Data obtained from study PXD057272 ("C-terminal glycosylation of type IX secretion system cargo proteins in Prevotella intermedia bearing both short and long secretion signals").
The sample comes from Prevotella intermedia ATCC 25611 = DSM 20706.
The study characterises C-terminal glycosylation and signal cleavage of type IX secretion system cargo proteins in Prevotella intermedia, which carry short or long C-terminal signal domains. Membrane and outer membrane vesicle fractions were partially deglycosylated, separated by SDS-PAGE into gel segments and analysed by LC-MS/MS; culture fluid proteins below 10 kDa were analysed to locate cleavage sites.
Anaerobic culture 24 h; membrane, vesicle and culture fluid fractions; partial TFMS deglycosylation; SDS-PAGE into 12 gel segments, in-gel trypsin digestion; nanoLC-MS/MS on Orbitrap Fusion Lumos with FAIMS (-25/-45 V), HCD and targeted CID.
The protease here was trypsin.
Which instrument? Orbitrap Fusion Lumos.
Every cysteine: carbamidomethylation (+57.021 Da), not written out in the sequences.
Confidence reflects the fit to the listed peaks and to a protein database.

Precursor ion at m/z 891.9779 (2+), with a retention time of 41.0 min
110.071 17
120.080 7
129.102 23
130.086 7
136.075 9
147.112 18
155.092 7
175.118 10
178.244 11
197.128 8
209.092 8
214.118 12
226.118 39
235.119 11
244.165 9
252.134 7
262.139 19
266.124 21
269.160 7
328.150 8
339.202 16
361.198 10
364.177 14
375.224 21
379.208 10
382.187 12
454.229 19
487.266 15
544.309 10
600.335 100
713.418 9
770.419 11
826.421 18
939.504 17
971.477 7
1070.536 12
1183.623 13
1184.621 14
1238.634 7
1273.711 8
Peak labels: 110.07 imm H | 120.08 imm F | 129.10 y1-H2O | 130.09 y1-NH3 | 136.08 imm Y | 147.11 y1 | 214.12 internal NV | 226.12 internal PQ | 235.12 internal PH | 262.14 y2 | 266.12 internal HQ | 339.20 internal IPQ | 364.18 b3-H2O | 375.22 y3 | 379.21 internal HQL | 382.19 b3 | 454.23 internal PQID | 600.34 y5 | 713.42 y6 | 971.48 b8 | 1070.54 b9 | 1183.62 b10 | 1184.62 b10 M+1 | 1273.71 y11
Best hit: FPHQLAYNVIPQIDK
Confidence: 0.99
PTMs: none
Monoisotopic mass: 1781.9465 Da
Intensity explained: 73%
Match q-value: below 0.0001
From protein: Aspartate-semialdehyde dehydrogenase (asd, A0AAJ3RKU8)
Residues: 187-201
Taxon: Prevotella intermedia
Measured neutral mass: 1781.941 Da
Residues the ladder does not order: F1-H3, L5-N8, P11-Q12